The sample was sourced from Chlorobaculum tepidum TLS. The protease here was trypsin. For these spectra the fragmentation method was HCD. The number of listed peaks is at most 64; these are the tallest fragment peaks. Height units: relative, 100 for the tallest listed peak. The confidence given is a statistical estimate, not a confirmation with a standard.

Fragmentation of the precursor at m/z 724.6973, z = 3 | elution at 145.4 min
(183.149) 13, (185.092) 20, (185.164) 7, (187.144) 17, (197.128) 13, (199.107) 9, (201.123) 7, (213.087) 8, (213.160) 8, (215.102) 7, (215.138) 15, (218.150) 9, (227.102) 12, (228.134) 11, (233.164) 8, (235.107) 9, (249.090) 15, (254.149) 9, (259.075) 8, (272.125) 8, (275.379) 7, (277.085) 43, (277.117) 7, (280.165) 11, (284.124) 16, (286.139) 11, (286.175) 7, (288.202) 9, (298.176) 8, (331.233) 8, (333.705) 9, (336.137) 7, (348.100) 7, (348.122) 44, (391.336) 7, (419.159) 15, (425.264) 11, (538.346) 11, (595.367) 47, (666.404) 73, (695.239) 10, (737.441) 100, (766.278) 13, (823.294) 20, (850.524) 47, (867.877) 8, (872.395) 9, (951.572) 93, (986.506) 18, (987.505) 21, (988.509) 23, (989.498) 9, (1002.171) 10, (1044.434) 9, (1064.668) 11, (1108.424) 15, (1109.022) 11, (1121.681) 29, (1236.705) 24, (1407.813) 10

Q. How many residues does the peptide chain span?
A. 21 amino acid residues.

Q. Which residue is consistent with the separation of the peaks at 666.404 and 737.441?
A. The step is 71.037; alanine (A) has residue mass 71.037 and matches it.

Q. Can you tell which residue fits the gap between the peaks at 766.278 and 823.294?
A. The spacing comes out at 57.016. That corresponds to glycine (G), residue mass 57.021.

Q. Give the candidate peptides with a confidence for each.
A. M(ox)EAAM(ox)EAGIDGITLAAGLHLR
Probability correct: 99%

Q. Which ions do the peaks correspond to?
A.
* 288.202 = y2
* 425.264 = y3
* 538.346 = y4
* 595.367 = y5
* 666.404 = y6
* 333.705 = y6 2+
* 737.441 = y7
* 850.524 = y8
* 951.572 = y9
* 1121.681 = y11
* 1236.705 = y12
* 277.085 = b2
* 348.122 = b3
* 419.159 = b4
* 695.239 = b6
* 766.278 = b7
* 823.294 = b8
* 1108.424 = b11
* 213.087 = b2-CH4SO
* 259.075 = b2-H2O
* 284.124 = b3-CH4SO
* 1044.434 = b11-CH4SO
* 249.090 = a2
* 187.144 = internal IT-CO
* 197.128 = internal IT-H2O
* 215.138 = internal IT
* 272.125 = internal EAA
* 286.139 = internal GID
* 286.175 = internal TLA